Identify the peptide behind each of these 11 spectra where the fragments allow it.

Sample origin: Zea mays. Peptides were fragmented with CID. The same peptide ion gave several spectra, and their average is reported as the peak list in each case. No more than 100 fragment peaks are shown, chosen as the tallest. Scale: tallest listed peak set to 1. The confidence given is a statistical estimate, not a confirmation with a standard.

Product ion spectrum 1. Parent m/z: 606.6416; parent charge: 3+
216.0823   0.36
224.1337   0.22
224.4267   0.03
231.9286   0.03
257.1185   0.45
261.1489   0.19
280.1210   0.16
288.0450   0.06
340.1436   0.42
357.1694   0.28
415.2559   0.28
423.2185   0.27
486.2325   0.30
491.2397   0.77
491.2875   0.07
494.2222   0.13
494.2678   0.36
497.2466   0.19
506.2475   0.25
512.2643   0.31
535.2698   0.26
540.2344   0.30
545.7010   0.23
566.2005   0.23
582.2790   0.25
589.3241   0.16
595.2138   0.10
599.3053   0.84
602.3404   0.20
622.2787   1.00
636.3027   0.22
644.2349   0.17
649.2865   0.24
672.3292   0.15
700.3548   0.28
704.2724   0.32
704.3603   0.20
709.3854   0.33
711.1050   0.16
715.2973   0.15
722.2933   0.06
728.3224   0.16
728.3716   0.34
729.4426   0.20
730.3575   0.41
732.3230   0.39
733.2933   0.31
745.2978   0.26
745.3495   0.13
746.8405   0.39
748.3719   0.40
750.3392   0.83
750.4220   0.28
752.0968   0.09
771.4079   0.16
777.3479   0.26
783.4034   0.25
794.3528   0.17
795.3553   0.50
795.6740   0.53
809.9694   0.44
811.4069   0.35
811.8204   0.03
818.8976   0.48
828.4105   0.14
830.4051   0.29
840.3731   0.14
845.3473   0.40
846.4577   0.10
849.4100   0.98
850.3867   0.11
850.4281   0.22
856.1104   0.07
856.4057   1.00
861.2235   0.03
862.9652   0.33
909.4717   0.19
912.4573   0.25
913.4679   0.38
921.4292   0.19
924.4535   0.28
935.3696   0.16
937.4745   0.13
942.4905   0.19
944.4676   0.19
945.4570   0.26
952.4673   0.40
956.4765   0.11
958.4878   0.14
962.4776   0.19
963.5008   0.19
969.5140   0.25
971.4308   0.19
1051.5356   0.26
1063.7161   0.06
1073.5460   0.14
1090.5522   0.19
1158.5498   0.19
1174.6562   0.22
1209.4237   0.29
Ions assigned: 261.15 [y2]; 486.23 [b4]; 491.24 [y4]; 599.31 [b5]; 622.28 [y5]; 700.35 [a6]; 728.37 [b6]; 732.32 [y6-H2O]; 733.29 [y6-NH3]; 750.34 [y6]; 828.41 [a7]; 849.41 [y7]; 856.41 [b7]; 944.47 [y8-H2O]; 945.46 [y8-NH3]; 952.47 [b8-NH3]; 962.48 [y8]; 969.51 [b8]; 1051.54 [b9-NH3]; 1073.55 [y9-NH3]; 1090.55 [y9]
Shortlist:
1. WIGELEQLVQMETNK | 99%
Modified residues: none
Explained intensity: 34%
Residues the ladder does not order: W1-E4, E12-T13, N14-K15

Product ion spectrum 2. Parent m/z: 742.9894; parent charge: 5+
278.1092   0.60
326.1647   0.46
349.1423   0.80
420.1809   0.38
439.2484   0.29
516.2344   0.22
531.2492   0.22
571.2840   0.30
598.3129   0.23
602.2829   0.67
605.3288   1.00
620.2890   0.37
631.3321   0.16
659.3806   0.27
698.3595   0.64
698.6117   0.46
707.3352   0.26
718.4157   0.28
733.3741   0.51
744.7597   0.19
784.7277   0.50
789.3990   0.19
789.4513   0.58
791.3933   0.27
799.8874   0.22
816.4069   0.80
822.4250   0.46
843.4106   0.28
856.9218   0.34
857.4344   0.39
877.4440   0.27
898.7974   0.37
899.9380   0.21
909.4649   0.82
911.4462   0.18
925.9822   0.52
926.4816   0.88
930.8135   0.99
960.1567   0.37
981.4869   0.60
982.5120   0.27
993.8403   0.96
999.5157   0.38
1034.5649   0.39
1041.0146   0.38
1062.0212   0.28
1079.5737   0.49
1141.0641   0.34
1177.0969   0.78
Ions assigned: 278.11 [b2]; 326.16 [int. PDL]; 349.14 [b3]; 420.18 [b4]; 439.25 [int. PDLI]; 516.23 [b5-NH3]; 602.28 [b6-H2O]; 620.29 [b6]; 659.38 [y5]; 733.37 [b7]; 784.73 [y21+++]; 816.41 [b8-H2O]; 822.43 [y6]; 909.46 [y7]; 930.81 [y25+++]; 1041.01 [y18++]; 1079.57 [y9]; 1141.06 [y20++]
Shortlist:
1. YNAALSLTSPDLIASLHLNNHGDTLVASYYHLVK | 90%
Modified residues: none
Explained intensity: 43%
Organism: Zea mays
Residues the ladder does not order: Y1-N2, L5-S6, T8-S9, P10-I13, S15-L16, H17-L25, V26-A27, Y30-K34

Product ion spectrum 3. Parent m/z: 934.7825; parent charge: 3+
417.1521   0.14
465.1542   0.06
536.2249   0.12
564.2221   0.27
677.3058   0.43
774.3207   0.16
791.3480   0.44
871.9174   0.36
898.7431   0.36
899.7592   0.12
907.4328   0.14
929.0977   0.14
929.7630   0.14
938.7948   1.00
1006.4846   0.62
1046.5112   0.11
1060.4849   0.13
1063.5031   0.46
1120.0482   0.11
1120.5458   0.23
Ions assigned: 417.15 [b4]; 465.15 [int. SDDF]; 536.22 [a5]; 564.22 [b5]; 677.31 [b6]; 774.32 [b7-NH3]; 791.35 [b7]; 871.92 [y16++]; 907.43 [y17++]; 929.10 [parent-NH3+++]; 1006.48 [y19++]; 1060.48 [b10]; 1063.50 [y20++]; 1120.05 [y21++]; 1120.55 [y21++ 13C]
Shortlist:
1. VSDDFINPTAPSFSAPSRPTNEEPAR | 60%
2. another sequence or form | 40%

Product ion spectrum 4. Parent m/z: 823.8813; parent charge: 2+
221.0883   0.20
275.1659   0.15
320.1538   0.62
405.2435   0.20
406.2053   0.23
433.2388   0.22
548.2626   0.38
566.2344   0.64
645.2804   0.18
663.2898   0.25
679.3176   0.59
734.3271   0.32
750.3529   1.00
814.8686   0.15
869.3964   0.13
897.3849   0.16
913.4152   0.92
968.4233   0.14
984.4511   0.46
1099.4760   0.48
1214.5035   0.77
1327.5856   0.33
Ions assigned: 221.09 [b2]; 275.17 [y3]; 320.15 [b3]; 405.24 [a4]; 406.21 [y4]; 433.24 [b4]; 548.26 [b5]; 566.23 [y5]; 645.28 [b6-H2O]; 663.29 [b6]; 679.32 [y6]; 734.33 [b7]; 750.35 [y7]; 814.87 [parent-H2O++]; 869.40 [a8]; 897.38 [b8]; 913.42 [y8]; 968.42 [b9]; 984.45 [y9]; 1099.48 [y10]; 1214.50 [y11]; 1327.59 [y12]
Shortlist:
1. YGVLDDAYALC[Carbamidomethyl]MAGK | 99%
Modified residues: carbamidomethylation on C11
Explained intensity: 100%
Residues the ladder does not order: Y1-G2, A13-K15

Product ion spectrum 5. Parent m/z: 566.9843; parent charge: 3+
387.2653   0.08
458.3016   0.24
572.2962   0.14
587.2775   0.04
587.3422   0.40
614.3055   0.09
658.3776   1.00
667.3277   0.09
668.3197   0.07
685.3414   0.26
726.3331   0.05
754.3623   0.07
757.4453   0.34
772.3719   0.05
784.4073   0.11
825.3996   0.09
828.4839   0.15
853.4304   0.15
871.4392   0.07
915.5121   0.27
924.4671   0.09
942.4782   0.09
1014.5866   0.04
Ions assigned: 387.27 [y3]; 458.30 [y4]; 587.34 [y5]; 614.31 [b6]; 658.38 [y6]; 667.33 [b7-H2O]; 668.32 [b7-NH3]; 685.34 [b7]; 757.45 [y7]; 784.41 [b8]; 828.48 [y8]; 853.43 [b9-H2O]; 871.44 [b9]; 915.51 [y9]; 924.47 [b10-H2O]; 942.48 [b10]; 1014.59 [y10]
Shortlist:
1. VVGQTEAVSAVAEAVLR | 99%
Modified residues: none
Explained intensity: 89%
Residues the ladder does not order: V1-E6, V15-R17

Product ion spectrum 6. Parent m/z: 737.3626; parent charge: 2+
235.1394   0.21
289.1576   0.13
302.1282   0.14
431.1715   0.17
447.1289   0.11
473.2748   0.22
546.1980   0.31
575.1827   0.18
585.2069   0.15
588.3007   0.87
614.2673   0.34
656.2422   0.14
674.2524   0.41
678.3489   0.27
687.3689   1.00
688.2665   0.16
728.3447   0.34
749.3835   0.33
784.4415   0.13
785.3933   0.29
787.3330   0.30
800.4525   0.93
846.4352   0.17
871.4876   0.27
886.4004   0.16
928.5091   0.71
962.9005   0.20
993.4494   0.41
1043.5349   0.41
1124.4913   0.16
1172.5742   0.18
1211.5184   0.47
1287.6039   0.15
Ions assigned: 289.16 [y2]; 302.13 [b3]; 431.17 [b4]; 447.13 [int. SDED]; 473.27 [y4]; 546.20 [b5]; 585.21 [b6-H2O]; 588.30 [y5]; 656.24 [b7-H2O]; 674.25 [b7]; 687.37 [y6]; 728.34 [parent-H2O++]; 787.33 [b8]; 800.45 [y7]; 871.49 [y8]; 886.40 [b9]; 928.51 [y9]; 1043.53 [y10]; 1172.57 [y11]; 1287.60 [y12]
Shortlist:
1. VSDEDGALVDALNR | 99%
Modified residues: none
Explained intensity: 68%
Residues the ladder does not order: V1-S2, A11-L12, N13-R14

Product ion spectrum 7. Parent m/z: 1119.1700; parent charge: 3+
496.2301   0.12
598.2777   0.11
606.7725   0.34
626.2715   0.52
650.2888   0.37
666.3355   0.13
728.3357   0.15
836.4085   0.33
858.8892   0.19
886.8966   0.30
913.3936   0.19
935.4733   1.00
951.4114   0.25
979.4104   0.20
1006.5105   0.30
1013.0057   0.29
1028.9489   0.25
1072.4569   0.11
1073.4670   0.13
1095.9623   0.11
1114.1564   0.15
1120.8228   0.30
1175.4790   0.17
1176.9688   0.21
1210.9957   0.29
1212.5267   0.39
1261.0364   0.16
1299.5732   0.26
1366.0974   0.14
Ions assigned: 496.23 [y4]; 598.28 [a5]; 606.77 [y11++]; 626.27 [b5]; 650.29 [y12++]; 666.34 [y6]; 728.34 [y14++]; 836.41 [b7]; 886.90 [y17++]; 913.39 [y8]; 935.47 [b8]; 951.41 [y18++]; 1006.51 [b9]; 1175.48 [y22++]; 1211.00 [y23++]; 1212.53 [y11]; 1299.57 [y12]
Shortlist:
1. YGIEYPLVAC[Carbamidomethyl]C[Carbamidomethyl]GAEGPYGVSPTTSC[Carbamidomethyl]GLGEYK | 90%
Modified residues: carbamidomethylation on C10, carbamidomethylation on C11 and carbamidomethylation on C25
Explained intensity: 70%
Residues the ladder does not order: Y1-Y5, P6-L7, C10-A13, G15-Y17, G18-V19, P21-T23, S24-C25, G26-L27, G28-K31

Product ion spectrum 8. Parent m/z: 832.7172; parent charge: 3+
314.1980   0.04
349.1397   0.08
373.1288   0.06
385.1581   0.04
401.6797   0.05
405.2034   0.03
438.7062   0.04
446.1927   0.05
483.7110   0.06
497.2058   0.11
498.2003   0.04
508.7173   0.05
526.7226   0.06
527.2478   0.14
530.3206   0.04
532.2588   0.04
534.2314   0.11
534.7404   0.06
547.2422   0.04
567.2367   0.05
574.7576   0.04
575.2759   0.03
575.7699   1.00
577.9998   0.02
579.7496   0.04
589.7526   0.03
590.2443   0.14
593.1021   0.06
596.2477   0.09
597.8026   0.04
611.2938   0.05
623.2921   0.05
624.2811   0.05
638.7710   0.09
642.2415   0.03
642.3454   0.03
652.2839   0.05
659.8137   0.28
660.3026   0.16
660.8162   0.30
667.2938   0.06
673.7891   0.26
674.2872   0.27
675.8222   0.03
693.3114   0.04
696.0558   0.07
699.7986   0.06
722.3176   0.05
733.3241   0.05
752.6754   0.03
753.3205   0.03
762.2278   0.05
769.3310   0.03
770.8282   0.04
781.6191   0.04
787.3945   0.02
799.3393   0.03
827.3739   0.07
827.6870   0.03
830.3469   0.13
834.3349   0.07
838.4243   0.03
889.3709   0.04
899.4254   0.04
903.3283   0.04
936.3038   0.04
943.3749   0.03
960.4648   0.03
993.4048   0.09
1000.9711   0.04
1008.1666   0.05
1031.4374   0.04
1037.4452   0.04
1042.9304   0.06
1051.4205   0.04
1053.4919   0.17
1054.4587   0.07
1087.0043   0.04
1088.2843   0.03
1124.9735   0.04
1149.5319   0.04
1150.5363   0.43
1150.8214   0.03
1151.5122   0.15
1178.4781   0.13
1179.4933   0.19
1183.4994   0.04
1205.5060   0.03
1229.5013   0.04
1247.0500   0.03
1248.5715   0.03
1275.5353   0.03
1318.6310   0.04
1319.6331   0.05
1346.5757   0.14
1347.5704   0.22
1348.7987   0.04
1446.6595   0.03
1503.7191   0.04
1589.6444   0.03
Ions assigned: 349.14 [int. YGQ]; 401.68 [y6++]; 446.19 [int. YGQP]; 497.21 [b9++]; 527.25 [y9++]; 567.24 [y10-NH3++]; 575.77 [y10++]; 589.75 [b11++]; 596.25 [b6]; 611.29 [y11++]; 642.35 [y5]; 659.81 [y12++]; 667.29 [b7]; 673.79 [b13++]; 674.29 [b13++ 13C]; 722.32 [b14++]; 770.83 [b15++]; 799.34 [b16++]; 830.35 [b8]; 899.43 [y7]; 993.40 [b9]; 1053.49 [y9]; 1150.54 [y10]; 1178.48 [b11]; 1179.49 [b11 13C]; 1275.54 [b12]; 1318.63 [y12]; 1319.63 [y12 13C]; 1346.58 [b13]; 1347.57 [b13 13C]; 1446.66 [y13]; 1503.72 [y14]
Shortlist:
1. VHAAGC[Carbamidomethyl]AYYGQPAPPGPC[Carbamidomethyl]PC[Carbamidomethyl]PLR | 99%
Modified residues: carbamidomethylation on C6, carbamidomethylation on C18 and carbamidomethylation on C20
Explained intensity: 55%
Residues the ladder does not order: V1-C6, P19-R23

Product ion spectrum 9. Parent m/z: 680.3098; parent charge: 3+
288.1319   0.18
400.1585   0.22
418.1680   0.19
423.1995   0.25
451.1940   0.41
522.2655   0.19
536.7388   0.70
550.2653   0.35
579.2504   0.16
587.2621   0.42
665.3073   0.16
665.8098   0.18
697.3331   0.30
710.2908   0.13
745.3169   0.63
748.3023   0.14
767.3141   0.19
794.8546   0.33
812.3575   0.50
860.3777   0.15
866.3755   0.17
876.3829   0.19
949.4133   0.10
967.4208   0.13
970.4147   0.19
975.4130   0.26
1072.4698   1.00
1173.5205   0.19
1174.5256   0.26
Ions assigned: 288.13 [b3]; 418.17 [int. C[Carbamidomethyl]GVT]; 423.20 [a4]; 451.19 [b4]; 522.27 [a5]; 536.74 [y9++]; 550.27 [b5]; 587.26 [y10++]; 665.31 [y12++]; 665.81 [y12++ 13C]; 697.33 [y6]; 710.29 [b6]; 745.32 [y13++]; 767.31 [b7]; 794.85 [y14++]; 812.36 [y7]; 866.38 [b8]; 876.38 [y15++]; 949.41 [b9-H2O]; 967.42 [b9]; 970.41 [y17++]; 975.41 [y8]; 1072.47 [y9]; 1173.52 [y10]; 1174.53 [y10 13C]
Shortlist:
1. VGMYVC[Carbamidomethyl]GVTPYDFSHIGH | 99%
Modified residues: carbamidomethylation on C6
Explained intensity: 92%
Residues the ladder does not order: G2-M3, F13-H18

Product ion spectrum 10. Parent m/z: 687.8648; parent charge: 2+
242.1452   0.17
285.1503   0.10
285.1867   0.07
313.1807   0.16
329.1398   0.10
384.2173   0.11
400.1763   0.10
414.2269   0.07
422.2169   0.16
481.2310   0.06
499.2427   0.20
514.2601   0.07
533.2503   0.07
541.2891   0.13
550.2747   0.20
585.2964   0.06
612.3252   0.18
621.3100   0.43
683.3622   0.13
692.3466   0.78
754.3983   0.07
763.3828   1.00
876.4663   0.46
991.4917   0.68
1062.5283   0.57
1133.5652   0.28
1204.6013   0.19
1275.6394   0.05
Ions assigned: 242.15 [b3]; 285.15 [int. AAAA]; 285.19 [a4]; 313.18 [b4]; 329.14 [int. AAAD]; 384.22 [b5]; 422.22 [y4]; 481.23 [b6-H2O]; 499.24 [b6]; 533.25 [y5-NH3]; 550.27 [y5]; 612.33 [b7]; 621.31 [y6]; 683.36 [b8]; 692.35 [y7]; 754.40 [b9]; 763.38 [y8]; 876.47 [y9]; 991.49 [y10]; 1062.53 [y11]; 1133.57 [y12]; 1204.60 [y13]; 1275.64 [y14]
Shortlist:
1. VAAAADLAAAQSSTK | 99%
Modified residues: none
Explained intensity: 94%
Residues the ladder does not order: S12-K15

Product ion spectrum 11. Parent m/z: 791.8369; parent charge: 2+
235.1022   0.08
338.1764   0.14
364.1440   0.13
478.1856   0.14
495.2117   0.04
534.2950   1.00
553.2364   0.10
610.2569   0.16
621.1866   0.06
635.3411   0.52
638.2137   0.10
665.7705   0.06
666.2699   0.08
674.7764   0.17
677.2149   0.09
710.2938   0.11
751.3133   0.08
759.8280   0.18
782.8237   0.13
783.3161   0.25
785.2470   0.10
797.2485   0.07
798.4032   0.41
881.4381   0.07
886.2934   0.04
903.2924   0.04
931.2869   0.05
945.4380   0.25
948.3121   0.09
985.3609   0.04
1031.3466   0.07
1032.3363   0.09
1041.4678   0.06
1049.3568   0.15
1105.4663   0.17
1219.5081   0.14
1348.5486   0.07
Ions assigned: 235.10 [b2]; 338.18 [y2]; 364.14 [b3]; 478.19 [b4]; 534.30 [y4]; 553.24 [y8++]; 610.26 [y9++]; 621.19 [b5-NH3]; 635.34 [y5]; 638.21 [b5]; 665.77 [y10-H2O++]; 666.27 [y10-NH3++]; 674.78 [y10++]; 710.29 [y11++]; 759.83 [parent-CH4SO++]; 782.82 [parent-H2O++]; 783.32 [parent-NH3++]; 785.25 [b6]; 798.40 [y6]; 881.44 [y7-CH4SO]; 931.29 [b7-NH3]; 945.44 [y7]; 948.31 [b7]; 985.36 [b8-CH4SO]; 1031.35 [b8-H2O]; 1032.34 [b8-NH3]; 1041.47 [y8-CH4SO]; 1049.36 [b8]; 1105.47 [y8]; 1219.51 [y9]; 1348.55 [y10]
Shortlist:
1. YAENC[Carbamidomethyl]M[Oxidation]YTPVYR | 99%
Modified residues: carbamidomethylation on C5 and oxidation on M6
Explained intensity: 94%
Organism: Zea mays
Residues the ladder does not order: P9-V10, Y11-R12